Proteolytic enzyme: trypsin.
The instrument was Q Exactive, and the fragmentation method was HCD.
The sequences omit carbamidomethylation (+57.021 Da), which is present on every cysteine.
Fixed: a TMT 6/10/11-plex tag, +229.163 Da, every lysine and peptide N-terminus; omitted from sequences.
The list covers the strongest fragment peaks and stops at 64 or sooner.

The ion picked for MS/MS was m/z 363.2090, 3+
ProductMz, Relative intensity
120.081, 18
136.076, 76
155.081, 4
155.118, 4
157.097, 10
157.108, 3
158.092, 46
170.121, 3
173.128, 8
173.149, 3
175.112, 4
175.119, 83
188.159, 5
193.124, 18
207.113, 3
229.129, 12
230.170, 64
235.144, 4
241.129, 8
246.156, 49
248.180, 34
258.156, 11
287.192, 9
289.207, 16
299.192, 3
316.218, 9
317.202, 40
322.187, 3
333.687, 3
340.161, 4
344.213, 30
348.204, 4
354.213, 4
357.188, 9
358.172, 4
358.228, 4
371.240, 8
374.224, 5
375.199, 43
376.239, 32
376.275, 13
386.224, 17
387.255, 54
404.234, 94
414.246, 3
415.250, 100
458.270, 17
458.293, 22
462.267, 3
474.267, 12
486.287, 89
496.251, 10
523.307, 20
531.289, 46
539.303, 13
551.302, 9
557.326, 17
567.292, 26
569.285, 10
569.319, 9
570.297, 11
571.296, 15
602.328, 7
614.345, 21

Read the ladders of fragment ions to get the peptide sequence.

The precursor's neutral mass is 1086.605 Da, given m/z 363.2090 and charge 3+.

The y ladder begins at 19.018 (water plus a proton) and is read from the C-terminus:
y1 175.119: +156.101 = R
y2 246.156: +71.037 = A
y3 375.199: +129.043 = E
y4 474.267: +99.068 = V
y5 531.289: +57.022 = G
y6 602.328: +71.039 = A
The gap from the last y ion to the whole peptide (MH+) is 485.28, which corresponds to possibly Q + Q, after taking off the terminal +229.16

b series, N-terminal residue first, counted from a proton (1.007):
b1 287.192: +286.185 = G with the terminal +229.16
b2 344.213: +57.021 = G
b3 415.250: +71.037 = A
b4 486.287: +71.037 = A
b5 557.326: +71.039 = A
b6 614.345: +57.019 = G

The peptide that matches is GGAAAGVEAR, with a calculated mass of 1086.598 Da.

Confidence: fairly high
Peaks accounted for: int. GV (157.097) | y1-H2O (157.108) | y1-NH3 (158.092) | y1 (175.119) | y2-NH3 (229.129) | cleaved tag (230.170) | y2 (246.156) | b1 (287.192) | a2 (316.218) | b2 (344.213) | y3-H2O (357.188) | y3-NH3 (358.172) | y3 (375.199) | a3 (387.255) | b3 (415.250) | a4 (458.293) | y4 (474.267) | b4 (486.287) | y5 (531.289) | b5 (557.326) | y6 (602.328) | b6 (614.345)